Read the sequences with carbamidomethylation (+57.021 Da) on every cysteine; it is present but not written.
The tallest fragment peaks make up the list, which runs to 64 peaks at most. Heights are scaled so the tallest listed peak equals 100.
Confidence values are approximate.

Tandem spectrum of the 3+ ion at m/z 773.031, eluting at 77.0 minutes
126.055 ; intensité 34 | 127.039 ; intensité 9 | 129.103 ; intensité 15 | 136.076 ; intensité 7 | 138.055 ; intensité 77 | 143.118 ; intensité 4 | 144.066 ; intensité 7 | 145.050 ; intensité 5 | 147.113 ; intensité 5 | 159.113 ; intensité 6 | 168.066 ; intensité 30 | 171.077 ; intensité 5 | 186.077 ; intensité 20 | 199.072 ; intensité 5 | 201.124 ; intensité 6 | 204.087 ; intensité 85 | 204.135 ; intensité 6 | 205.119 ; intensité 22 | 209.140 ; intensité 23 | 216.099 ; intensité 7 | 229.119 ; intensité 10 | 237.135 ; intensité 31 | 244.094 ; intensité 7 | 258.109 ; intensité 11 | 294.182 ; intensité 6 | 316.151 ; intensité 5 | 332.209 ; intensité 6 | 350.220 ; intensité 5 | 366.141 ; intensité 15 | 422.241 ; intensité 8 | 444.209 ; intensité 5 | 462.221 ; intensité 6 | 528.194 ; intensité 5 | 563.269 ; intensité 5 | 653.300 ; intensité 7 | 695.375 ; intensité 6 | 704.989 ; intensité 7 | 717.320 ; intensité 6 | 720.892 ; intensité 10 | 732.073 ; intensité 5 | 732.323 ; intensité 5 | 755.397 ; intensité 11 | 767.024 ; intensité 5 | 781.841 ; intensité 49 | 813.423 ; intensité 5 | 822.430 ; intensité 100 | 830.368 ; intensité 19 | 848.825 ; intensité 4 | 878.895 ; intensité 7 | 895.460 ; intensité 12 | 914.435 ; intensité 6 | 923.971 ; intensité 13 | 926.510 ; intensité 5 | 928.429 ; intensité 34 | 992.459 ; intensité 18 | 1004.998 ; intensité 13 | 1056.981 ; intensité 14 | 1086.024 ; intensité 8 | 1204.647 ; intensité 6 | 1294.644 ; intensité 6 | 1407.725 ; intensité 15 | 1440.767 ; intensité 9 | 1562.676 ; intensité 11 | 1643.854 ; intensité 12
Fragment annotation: no ion series assigned
Peptide: no reliable match
Measured neutral mass: 2316.071 Da

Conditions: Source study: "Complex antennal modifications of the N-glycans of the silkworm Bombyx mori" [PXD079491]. The sample is from Bombyx mori. Sample details: extract: HILIC glycopeptide enrichment, trypsin in-solution digest. Digestion protease: trypsin. Tandem mass spectra were obtained on Q Exactive HF by means of HCD fragmentation.